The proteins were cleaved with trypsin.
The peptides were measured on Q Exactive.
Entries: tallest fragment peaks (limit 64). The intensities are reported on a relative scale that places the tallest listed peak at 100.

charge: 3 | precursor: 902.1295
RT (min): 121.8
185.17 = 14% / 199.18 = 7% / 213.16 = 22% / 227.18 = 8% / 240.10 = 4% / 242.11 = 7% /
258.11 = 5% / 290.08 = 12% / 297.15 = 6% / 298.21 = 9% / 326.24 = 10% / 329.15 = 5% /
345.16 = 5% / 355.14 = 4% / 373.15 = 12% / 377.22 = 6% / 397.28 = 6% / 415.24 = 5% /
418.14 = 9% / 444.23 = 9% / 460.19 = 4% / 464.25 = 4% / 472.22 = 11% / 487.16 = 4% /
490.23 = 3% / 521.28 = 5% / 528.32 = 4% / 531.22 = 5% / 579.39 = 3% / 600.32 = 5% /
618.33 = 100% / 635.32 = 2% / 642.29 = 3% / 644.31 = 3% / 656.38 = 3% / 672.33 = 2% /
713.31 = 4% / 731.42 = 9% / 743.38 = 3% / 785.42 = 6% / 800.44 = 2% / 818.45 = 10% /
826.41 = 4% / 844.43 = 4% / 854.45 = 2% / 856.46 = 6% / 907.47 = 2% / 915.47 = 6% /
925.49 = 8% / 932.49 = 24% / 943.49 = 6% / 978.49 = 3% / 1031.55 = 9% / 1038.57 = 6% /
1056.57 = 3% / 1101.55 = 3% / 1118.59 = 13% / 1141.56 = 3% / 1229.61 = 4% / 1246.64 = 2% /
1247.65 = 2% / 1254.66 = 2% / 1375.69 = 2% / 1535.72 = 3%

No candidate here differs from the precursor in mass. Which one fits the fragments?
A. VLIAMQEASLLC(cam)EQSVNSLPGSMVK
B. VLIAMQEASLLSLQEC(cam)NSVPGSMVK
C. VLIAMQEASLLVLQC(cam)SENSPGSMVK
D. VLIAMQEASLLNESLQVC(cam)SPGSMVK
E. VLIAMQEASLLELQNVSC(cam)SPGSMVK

A, that is, VLIAMQEASLLC(cam)EQSVNSLPGSMVK.

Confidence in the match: firm
Ion assignments: 618.33 = y6 | 932.49 = y9 | 213.16 = b2 | 185.17 = a2 | 1118.59 = y11 | 373.15 = int(PGSM) | 290.08 = int(C(cam)E) | 472.22 = int(PGSMV) | 326.24 = b3 | 818.45 = y8 | 1031.55 = y10 | 298.21 = int(LIA) | 444.23 = int(IAMQ) | 418.14 = int(C(cam)EQ) | 227.18 = int(LI) | 925.49 = b9-H2O | 242.11 = int(PGS) | 199.18 = int(LI-CO) | 397.28 = b4 | 785.42 = b7 | 856.46 = b8 | 1038.57 = b10-H2O | 915.47 = y9-NH3 | 377.22 = y3 | 943.49 = b9 | 600.32 = y6-H2O | 521.28 = y5 | 329.15 = int(QEA) | 258.11 = int(QE) | 531.22 = int(LC(cam)EQ) | 240.10 = int(QE-H2O) | 460.19 = int(AMQE) | 1229.61 = y12-NH3 | 464.25 = y4 | 528.32 = b5 | 656.38 = b6 | 1056.57 = b10 | 1101.55 = y11-NH3 | 1535.72 = y14 | 1375.69 = y13 | 1247.65 = y12 13C | 1246.64 = y12 | 800.44 = y8-H2O